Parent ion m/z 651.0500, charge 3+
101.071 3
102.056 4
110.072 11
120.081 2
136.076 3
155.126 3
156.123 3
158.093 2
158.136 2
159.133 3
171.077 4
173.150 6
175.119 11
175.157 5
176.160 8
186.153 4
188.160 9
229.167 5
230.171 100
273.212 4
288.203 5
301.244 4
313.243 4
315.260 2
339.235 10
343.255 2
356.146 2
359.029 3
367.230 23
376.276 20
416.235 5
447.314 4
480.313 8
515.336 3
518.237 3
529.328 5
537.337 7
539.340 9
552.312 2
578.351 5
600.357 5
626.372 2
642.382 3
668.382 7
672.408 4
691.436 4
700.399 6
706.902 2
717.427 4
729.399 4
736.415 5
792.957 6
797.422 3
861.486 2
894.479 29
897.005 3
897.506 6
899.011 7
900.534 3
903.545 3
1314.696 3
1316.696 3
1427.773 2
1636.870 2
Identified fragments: 230.171 whole tag | 894.479 y5 | 367.230 b1 | 376.276 y1 | 110.072 imm(H) | 339.235 a1 | 539.340 y2 | 480.313 b2 | 668.382 y3 | 537.337 b3 | 700.399 b4 | 792.957 y9++ | 736.415 y8++ | 529.328 b5++ | 578.351 internal-GYK[+229.1629] | 102.056 imm(E) | 672.408 a4 | 691.436 internal-LGYK[+229.1629] | 797.422 y4 | 642.382 b7++ | 136.076 imm(Y) | 706.902 b8++ | 626.372 y6++ | 356.146 internal-PEE
First choice: [+229.1629]-HLGYK[+229.1629]PEEYK[+229.1629]
Reliability: very high, 99%
Mods: a TMT 6/10/11-plex tag on the N-terminus, a TMT 6/10/11-plex tag on K5 and a TMT 6/10/11-plex tag on K10; Theoretical neutral mass: 1950.1183 Da; Explained intensity: 64%; Cleavages seen: 9 of 9; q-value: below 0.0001; Source protein: Unconventional myosin-Ic (Myo1c, Q9WTI7); Species: Mus musculus; Observed mass: 1950.128 Da; Stretches of unproven order: none

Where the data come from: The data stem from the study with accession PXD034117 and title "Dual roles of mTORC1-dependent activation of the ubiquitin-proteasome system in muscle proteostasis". The sample analysed here came from Mus musculus. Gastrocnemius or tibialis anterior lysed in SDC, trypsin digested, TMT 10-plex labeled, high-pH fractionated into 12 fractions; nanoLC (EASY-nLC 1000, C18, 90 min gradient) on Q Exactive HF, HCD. The sample: material: skeletal muscle. Digestion was done with trypsin. Spectrometer: Q Exactive HF.